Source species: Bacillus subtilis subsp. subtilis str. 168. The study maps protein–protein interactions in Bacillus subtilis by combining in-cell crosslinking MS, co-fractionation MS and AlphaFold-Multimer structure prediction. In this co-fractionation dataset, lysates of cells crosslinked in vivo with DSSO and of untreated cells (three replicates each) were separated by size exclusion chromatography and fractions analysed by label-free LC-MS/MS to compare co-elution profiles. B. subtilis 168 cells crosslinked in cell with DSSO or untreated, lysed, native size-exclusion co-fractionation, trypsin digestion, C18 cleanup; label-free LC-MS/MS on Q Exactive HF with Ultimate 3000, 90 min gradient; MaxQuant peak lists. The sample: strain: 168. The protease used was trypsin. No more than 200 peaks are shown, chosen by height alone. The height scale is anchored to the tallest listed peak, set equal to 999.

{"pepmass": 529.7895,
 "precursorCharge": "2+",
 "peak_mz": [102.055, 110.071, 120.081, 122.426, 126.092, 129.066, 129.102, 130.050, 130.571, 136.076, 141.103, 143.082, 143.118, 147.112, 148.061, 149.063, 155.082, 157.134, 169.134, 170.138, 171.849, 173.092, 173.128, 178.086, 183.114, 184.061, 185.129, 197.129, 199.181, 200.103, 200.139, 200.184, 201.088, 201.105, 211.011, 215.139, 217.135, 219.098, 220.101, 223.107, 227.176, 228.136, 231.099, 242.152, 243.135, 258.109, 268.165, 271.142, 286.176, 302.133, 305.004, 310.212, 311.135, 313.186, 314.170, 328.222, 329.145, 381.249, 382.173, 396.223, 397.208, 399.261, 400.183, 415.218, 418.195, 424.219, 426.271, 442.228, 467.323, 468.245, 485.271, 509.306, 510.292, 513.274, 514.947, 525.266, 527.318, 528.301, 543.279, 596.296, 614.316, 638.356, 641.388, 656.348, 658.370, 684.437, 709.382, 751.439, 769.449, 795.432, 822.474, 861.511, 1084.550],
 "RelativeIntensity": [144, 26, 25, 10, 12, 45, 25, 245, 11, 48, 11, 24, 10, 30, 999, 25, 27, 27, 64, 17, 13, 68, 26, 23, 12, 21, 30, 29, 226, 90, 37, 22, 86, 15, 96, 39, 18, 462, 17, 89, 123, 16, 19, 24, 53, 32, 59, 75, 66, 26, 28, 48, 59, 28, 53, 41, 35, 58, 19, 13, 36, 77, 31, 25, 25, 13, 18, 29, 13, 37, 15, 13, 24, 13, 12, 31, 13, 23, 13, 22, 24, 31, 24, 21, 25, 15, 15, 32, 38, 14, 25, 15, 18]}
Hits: {"LLTALEAGAAE": 0.99}
Calculated mass: 1057.5655 Da
Precursor error: -1.0 ppm
Share of listed intensity explained: 72%
Bond coverage: 7 of 10
Taxon: Bacillus subtilis
Precursor neutral mass: 1057.564 Da
Order taken from the database: L5-E6, A7-G8
Ions assigned:
102.055 → immonium E
129.066 → internal AG
130.050 → y1-18
143.082 → internal AA
148.061 → y1
149.063 → y1 iso1
155.082 → internal TA-18
157.134 → internal AL-28
173.092 → internal TA
185.129 → internal AL
197.129 → internal LT-18
199.181 → a2
200.103 → internal AGA
200.184 → a2 iso1
201.088 → y2-18
215.139 → internal LT
219.098 → y2
220.101 → y2 iso1
227.176 → b2
243.135 → internal LE
258.109 → internal EAG
268.165 → internal LTA-18
271.142 → internal AGAA
286.176 → internal LTA
310.212 → b3-18
314.170 → internal ALE
328.222 → b3
329.145 → y4-18
381.249 → b4-18
399.261 → b4
400.183 → y5-18
415.218 → internal TALE
418.195 → y5
641.388 → b6
751.439 → b8-18
769.449 → b8
822.474 → b9-18